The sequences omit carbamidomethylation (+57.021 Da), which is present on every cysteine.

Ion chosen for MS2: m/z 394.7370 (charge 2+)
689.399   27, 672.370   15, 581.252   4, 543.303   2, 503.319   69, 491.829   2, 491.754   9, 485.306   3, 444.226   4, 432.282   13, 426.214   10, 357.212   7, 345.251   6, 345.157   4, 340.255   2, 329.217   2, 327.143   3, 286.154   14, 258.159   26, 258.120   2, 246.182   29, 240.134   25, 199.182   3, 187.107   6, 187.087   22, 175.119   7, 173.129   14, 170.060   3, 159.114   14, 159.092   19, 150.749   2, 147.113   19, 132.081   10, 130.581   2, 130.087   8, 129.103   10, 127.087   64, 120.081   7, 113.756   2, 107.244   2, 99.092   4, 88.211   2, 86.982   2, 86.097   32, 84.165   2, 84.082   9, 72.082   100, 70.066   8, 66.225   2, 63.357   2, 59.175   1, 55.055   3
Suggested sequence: VWASVVK (confidence 0.99)
Modified residues: none
Formula: C38H61N9O9
Precursor error: +0.3 ppm
Matched intensity: 63%
From protein: HAD-superfamily hydrolase (BJF96_g6066, A0A2J8D7C1)
Position in protein: 128-134
Protein's organism: Verticillium dahliae
Stretches of unproven order: none
Peak annotations:
72.082: V immonium
503.319: y5
246.182: y2
689.399: y6
258.159: a2
147.113: y1
159.092: W immonium
672.370: y6-NH3
286.154: b2
159.114: internal SV-CO
432.282: y4
129.103: y1-H2O
426.214: b4-H2O
84.082: K-NH3 immonium
130.087: y1-NH3
357.212: internal ASVV
345.251: y3
187.107: internal SV
345.157: internal WAS
444.226: b4
485.306: y5-H2O

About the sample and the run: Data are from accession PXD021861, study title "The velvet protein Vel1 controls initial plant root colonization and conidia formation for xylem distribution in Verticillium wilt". The sample material stems from Verticillium dahliae JR2. Sample details: strain: JR2; material: mycelium; medium: potato dextrose medium; time: 72 h growth; extract: GFP-Trap affinity pull-down. Proteolysis: trypsin. Instrument used: Q Exactive HF. Note that fragments of known charge are reported as if singly charged.